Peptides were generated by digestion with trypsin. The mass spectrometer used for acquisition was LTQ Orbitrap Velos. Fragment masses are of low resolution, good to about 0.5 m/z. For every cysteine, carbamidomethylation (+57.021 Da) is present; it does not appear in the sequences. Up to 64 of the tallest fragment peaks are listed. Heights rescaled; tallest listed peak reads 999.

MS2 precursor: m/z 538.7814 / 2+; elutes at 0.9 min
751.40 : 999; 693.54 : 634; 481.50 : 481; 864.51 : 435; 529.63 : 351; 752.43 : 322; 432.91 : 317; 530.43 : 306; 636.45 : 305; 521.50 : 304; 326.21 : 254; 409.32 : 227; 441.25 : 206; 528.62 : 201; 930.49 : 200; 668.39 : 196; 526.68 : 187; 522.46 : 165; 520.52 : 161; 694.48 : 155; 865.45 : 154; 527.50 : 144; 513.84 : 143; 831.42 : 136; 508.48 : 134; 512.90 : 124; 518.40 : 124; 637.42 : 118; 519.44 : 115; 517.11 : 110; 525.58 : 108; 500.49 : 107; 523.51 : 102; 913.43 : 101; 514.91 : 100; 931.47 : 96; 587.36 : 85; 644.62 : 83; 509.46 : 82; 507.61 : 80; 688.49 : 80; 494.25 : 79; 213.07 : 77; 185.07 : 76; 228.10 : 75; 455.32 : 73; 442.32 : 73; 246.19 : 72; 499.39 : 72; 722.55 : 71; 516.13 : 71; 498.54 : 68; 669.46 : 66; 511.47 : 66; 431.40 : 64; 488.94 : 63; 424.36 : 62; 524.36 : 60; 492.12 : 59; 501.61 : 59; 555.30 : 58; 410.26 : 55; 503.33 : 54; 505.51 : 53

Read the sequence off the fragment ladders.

The precursor is at m/z 538.7814, its charge is 2+, and its neutral mass is 1075.548 Da.

y series | from C-terminus | start H2O + H+ (19.018):
y2 246.19: +227.17 = maybe A + R, or K/Q + V, or L/I + N; order not shown
y3 409.32: +163.13 = Y
y5 636.45: +227.13 = maybe A + R, or K/Q + V, or L/I + N; order not shown
y6 751.40: +114.95 = D
y7 864.51: +113.11 = L/I
MH+ - last y ion: 212.05 = maybe D + P, or L/I + V; order not shown

b fragments, read from the N-terminus, starting with one proton (1.007):
b2 213.07: +212.06 = maybe D + P, or L/I + V; order not shown
b3 326.21: +113.14 = L/I
b4 441.25: +115.04 = D
b5 555.30: +114.05 = N
b6 668.39: +113.09 = L/I
b7 831.42: +163.03 = Y
b8 930.49: +99.07 = V
Last b ion to whole peptide (MH+, less water): 128.05 = K/Q

From these steps alone: <212.06>LDNLYV(K/Q). L is written for L/I.

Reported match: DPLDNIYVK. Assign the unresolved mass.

212.06 = DP (calculated 212.080)
Its calculated mass is 1075.555 Da, and the precursor gives 1075.548.

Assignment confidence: high
Fragment ions: 185.07 a2, 213.07 b2, 246.19 y2, 326.21 b3, 409.32 y3, 410.26 y3 isotope, 432.91 y7++, 441.25 b4, 442.32 b4 isotope, 481.50 y8++, 529.63 p-H2O++, 555.30 b5, 636.45 y5, 637.42 y5 isotope, 668.39 b6, 669.46 b6 isotope, 751.40 y6, 752.43 y6 isotope, 831.42 b7, 864.51 y7, 865.45 y7 isotope, 913.43 b8-NH3, 930.49 b8, 931.47 b8 isotope